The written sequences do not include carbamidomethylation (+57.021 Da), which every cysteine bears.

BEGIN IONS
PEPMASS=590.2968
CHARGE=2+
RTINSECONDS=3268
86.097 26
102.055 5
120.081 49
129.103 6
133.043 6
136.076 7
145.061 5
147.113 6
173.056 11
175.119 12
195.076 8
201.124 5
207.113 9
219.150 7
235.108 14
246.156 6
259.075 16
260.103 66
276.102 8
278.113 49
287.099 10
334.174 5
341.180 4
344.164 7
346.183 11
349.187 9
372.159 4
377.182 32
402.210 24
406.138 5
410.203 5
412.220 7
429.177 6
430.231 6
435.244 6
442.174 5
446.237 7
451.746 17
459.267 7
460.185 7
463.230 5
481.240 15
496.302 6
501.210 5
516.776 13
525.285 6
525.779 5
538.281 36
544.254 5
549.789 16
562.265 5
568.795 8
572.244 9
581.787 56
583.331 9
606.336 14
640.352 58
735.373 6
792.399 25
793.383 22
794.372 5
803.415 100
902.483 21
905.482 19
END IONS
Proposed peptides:
1) (carb)-SFVYGSHLAR, confident, 99%
Mods: carbamylation on the N-terminus
Theoretical neutral mass: 1178.5833 Da
Precursor mass error: -3.6 ppm
From protein: Zinc finger protein 316 (ZNF316, A6NFI3)
Protein's organism: Homo sapiens
Measured neutral mass: 1178.579 Da
Stretches of unproven order: H7-L8
Peak identities: 175.119 is y1 +R | 246.156 is y2 +A | 496.302 is y4 +HL | 583.331 is y5 +S | 640.352 is y6 +G | 803.415 is y7 +Y | 402.210 is y7²⁺ | 902.483 is y8 +V | 451.746 is y8²⁺ | 525.285 is y9²⁺ +F | 278.113 is b2 +(carb)-SF | 377.182 is b3 +V | 260.103 is b2-H2O | 349.187 is a3 | 581.787 is precursor-NH3²⁺ | 145.061 is internal-GS | 86.097 is immonium L/I | 120.081 is immonium F | 136.076 is immonium Y

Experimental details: Sample organism: Homo sapiens. Conditions of this sample: strain: U2OS; treatment: hydroxyurea; time: 24 h; extract: His10-SUMO-2 conjugate purification (denaturing). Proteins were proteolysed with trypsin. Fragment ions were generated by HCD.